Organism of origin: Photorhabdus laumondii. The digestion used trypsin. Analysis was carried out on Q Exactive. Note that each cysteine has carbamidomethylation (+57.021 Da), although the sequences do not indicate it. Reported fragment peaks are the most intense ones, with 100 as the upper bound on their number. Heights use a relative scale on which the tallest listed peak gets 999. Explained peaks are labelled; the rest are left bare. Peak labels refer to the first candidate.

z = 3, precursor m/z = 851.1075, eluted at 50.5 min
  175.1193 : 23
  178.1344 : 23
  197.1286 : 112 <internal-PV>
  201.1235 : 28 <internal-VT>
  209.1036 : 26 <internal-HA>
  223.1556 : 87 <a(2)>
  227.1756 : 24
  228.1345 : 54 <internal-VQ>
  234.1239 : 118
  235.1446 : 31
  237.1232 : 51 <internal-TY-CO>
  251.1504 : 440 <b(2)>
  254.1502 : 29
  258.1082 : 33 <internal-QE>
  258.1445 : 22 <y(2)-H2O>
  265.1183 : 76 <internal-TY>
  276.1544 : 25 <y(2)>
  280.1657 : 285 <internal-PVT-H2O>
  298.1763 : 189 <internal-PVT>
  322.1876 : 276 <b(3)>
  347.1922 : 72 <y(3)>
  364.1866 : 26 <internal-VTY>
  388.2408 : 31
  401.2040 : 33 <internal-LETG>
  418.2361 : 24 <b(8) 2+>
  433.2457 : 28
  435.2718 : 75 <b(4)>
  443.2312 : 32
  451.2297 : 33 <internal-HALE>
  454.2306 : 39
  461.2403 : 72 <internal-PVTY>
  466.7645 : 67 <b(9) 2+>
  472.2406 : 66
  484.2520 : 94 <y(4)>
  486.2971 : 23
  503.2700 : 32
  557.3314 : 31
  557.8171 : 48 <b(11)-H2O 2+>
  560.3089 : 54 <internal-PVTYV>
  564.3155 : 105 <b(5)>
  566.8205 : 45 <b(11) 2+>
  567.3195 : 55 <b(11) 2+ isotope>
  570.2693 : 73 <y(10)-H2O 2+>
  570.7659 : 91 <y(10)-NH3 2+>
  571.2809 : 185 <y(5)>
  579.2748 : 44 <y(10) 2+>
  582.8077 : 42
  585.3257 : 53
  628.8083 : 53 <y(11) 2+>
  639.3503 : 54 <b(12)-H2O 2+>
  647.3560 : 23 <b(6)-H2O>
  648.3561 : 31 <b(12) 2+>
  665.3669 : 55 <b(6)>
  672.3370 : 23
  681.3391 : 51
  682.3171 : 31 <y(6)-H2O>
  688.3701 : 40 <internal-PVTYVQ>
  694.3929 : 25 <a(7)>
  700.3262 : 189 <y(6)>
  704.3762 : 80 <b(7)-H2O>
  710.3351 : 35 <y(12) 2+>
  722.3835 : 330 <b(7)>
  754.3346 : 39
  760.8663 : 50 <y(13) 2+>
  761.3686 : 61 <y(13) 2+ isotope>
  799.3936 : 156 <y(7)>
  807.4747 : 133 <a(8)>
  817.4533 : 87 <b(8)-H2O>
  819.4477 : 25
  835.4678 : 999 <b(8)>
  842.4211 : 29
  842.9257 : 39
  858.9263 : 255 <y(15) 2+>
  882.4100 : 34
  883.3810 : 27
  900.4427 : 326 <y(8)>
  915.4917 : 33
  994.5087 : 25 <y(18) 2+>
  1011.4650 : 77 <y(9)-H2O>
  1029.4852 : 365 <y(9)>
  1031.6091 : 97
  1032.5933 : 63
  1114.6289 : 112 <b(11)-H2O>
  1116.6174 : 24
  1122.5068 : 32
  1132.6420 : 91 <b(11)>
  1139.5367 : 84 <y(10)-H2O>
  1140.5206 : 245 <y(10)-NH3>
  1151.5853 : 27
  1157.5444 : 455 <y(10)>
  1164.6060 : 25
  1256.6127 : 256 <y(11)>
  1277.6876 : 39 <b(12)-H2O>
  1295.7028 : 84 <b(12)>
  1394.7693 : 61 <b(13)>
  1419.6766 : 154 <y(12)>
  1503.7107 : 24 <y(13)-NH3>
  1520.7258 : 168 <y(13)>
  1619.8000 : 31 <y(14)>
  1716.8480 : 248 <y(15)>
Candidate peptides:
- LHALETGIPVTYVQETVESHAEK, probability 0.99
Modifications: none | Elemental formula: C113H179N29O38 | Precursor error: +1.6 ppm | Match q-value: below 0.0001 | Species: Photorhabdus laumondii | Neutral mass: 2550.301 Da | Order not shown by the fragments: L1-H2, E22-K23